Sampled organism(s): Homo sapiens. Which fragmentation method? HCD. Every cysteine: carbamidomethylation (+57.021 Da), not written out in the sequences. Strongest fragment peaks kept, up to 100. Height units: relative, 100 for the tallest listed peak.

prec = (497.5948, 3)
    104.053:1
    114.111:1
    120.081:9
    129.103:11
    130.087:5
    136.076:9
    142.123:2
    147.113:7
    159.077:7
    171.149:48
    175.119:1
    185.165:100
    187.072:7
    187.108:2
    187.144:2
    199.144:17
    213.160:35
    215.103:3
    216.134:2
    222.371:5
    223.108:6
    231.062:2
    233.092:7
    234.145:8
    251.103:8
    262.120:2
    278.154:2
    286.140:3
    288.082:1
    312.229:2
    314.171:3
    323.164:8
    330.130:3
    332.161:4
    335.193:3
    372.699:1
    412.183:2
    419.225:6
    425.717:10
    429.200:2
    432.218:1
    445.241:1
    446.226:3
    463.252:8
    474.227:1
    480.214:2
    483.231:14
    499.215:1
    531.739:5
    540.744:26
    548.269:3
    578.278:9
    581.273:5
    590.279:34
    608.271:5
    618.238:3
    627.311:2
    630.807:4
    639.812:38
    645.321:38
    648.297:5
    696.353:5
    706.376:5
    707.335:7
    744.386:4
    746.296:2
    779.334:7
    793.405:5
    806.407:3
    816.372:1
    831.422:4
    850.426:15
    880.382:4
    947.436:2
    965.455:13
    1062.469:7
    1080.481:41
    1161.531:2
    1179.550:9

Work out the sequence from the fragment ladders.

The precursor, m/z 497.5948 with charge state 3+, has neutral mass 1489.763 Da.

y series, C-terminal residue first, counted from water plus a proton (19.018):
y1 147.113: +128.095 = K
y2 234.145: +87.032 = S
y3 335.193: +101.048 = T
y4 463.252: +128.059 = Q
y5 578.278: +115.026 = D
y6 706.376: +128.098 = K
y7 793.405: +87.029 = S
y8 850.426: +57.021 = G
y9 965.455: +115.029 = D
y10 1080.481: +115.026 = D
y11 1179.550: +99.069 = V
What is left from the last y ion to MH+: 311.22 = a gap, left open

In the b series, reading runs from the N-terminus and begins at a proton (1.007):
b2 213.160: +212.153 = a gap (could be L/I + V, in either order)
b3 312.229: +99.069 = V

The steps fix (212.153 Da)VVDDGSKDQTSK, where a mass stands for residues that they leave open.

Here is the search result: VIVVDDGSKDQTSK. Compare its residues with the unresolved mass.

The gap of 212.153 is VI, calculated 212.152.
Calculated mass 1489.762 Da; observed 1489.763 Da.

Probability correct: 99%
Identified fragments: 129.103 (y1-H2O), 130.087 (y1-NH3), 147.113 (y1), 171.149 (VV-CO internal), 185.165 (a2), 187.108 (VD-CO internal), 199.144 (VV internal), 213.160 (b2), 215.103 (VD internal), 216.134 (y2-H2O), 231.062 (DD internal), 234.145 (y2), 288.082 (DDG internal), 312.229 (b3), 314.171 (VVD internal), 330.130 (VDD internal), 335.193 (y3), 425.717 (y8 2+), 429.200 (VVDD internal), 445.241 (y4-H2O), 446.226 (y4-NH3), 463.252 (y4), 474.227 (y9-H2O 2+), 483.231 (y9 2+), 531.739 (y10-H2O 2+), 540.744 (y10 2+), 578.278 (y5), 581.273 (y11-H2O 2+), 590.279 (y11 2+), 630.807 (y12-H2O 2+), 639.812 (y12 2+), 696.353 (y13 2+), 706.376 (y6), 793.405 (y7), 850.426 (y8), 947.436 (y9-H2O), 965.455 (y9), 1062.469 (y10-H2O), 1080.481 (y10), 1161.531 (y11-H2O), 1179.550 (y11)